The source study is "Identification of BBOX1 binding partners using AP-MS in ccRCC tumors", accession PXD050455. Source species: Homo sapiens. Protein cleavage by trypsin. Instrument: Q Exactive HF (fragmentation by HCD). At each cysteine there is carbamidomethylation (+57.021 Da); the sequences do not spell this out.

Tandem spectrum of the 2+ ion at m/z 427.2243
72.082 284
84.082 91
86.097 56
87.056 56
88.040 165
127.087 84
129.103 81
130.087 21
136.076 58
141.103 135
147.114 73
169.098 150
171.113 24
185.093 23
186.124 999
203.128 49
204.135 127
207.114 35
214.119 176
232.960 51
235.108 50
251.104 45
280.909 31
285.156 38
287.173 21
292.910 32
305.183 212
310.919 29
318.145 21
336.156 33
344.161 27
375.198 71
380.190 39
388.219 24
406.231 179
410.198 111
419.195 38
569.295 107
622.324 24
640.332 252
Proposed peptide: NVAYTTGK (near certain)
Modified residues: none | Monoisotopic mass: 852.4341 Da | Explained intensity: 72% | Bond coverage: 6 of 7 | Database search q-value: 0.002 | Organism: Homo sapiens | Cleavage: one end was not made by the enzyme
Fragment annotation: 186.12 a2 | 72.08 Imm-V | 640.33 y6 | 305.18 y3 | 406.23 y4 | 214.12 b2 | 204.14 y2 | 569.30 y5 | 84.08 Imm-K-NH3 | 129.10 y1-H2O | 147.11 y1 | 136.08 Imm-Y | 87.06 a1 | 235.11 int. AY | 285.16 b3 | 207.11 int. AY-CO | 336.16 int. AYT | 622.32 y6-H2O | 171.11 int. VA | 388.22 y4-H2O | 130.09 y1-NH3 | 318.15 int. AYT-H2O | 287.17 y3-H2O